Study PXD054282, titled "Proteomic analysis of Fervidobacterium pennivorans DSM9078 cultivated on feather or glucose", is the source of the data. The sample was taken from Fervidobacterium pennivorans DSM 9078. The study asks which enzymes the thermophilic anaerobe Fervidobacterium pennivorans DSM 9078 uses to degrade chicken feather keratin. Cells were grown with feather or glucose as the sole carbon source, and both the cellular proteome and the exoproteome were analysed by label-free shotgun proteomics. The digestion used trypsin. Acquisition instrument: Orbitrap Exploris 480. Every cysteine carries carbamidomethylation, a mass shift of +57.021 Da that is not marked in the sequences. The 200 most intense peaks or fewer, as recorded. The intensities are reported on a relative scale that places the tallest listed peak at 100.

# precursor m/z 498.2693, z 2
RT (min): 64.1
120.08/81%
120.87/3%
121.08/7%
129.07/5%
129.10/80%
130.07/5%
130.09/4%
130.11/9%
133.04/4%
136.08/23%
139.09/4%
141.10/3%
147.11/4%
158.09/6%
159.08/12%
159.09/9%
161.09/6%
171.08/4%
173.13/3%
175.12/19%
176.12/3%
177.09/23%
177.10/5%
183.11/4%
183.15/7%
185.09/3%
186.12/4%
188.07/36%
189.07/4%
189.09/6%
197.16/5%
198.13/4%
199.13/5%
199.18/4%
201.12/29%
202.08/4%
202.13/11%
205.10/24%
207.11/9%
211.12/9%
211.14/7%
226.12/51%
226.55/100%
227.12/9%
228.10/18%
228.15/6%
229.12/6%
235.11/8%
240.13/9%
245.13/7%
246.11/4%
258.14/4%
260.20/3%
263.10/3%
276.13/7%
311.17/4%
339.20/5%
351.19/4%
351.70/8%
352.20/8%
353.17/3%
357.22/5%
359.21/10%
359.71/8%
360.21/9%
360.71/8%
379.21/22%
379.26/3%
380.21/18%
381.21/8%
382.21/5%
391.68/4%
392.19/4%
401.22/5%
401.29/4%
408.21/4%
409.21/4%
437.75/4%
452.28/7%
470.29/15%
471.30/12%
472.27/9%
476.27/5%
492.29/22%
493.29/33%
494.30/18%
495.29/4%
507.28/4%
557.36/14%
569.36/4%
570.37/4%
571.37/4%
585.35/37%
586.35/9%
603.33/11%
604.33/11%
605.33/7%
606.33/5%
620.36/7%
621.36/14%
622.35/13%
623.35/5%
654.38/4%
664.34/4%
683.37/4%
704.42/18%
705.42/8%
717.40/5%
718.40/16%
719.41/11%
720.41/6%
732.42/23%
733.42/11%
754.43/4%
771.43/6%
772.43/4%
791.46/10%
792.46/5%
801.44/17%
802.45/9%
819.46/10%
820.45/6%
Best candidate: ARPFLFSTG - 0.98
Modified residues: none | Formula: C47H70N12O12 | Precursor mass error: +0.4 ppm | Explained intensity: 22% | Source protein: 8-amino-7-ketopelargonate synthase (Ferpe_1636, H9UDV1) | Position in protein: 266-274 | Measured neutral mass: 994.524 Da
Marked peaks:
  120.08 imm(F)
  585.35 b5
  732.42 b6
  177.09 y2
  801.44 b7-H2O
  557.36 a5
  159.08 y2-H2O
  733.42 b6 isotope
  819.46 b7
  791.46 a7
  472.27 b4
  586.35 b5 isotope
  211.12 b2-NH3
  802.45 b7-H2O isotope
  121.08 imm(F) isotope
  820.45 b7 isotope
  228.15 b2
  401.22 b7-H2O^2+
  246.11 y3-H2O